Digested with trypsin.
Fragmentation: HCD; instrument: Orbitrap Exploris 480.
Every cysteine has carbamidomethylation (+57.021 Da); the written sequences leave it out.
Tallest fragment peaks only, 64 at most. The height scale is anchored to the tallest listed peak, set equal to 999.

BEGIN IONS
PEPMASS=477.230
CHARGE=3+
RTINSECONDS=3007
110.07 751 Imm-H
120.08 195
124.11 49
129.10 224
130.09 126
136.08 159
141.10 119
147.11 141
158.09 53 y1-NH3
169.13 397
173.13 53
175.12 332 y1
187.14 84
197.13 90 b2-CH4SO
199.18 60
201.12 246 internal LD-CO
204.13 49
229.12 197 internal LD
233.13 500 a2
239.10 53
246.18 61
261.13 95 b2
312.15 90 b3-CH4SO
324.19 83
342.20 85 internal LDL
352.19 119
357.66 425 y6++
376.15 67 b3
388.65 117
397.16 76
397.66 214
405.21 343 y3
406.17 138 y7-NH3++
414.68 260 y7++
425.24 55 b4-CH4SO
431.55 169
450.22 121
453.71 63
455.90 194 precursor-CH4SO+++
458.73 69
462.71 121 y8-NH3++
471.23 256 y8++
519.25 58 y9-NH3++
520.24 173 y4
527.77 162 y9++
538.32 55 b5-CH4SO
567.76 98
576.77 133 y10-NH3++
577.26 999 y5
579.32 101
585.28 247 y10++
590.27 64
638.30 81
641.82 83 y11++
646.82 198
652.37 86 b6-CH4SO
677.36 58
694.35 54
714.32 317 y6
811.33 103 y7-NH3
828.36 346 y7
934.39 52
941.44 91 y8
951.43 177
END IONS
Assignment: M[Oxidation]LDLLNHGDTER [0.99]
PTMs: oxidation on M1; Calculated mass: 1428.6667 Da; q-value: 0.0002; Precursor neutral mass: 1428.668 Da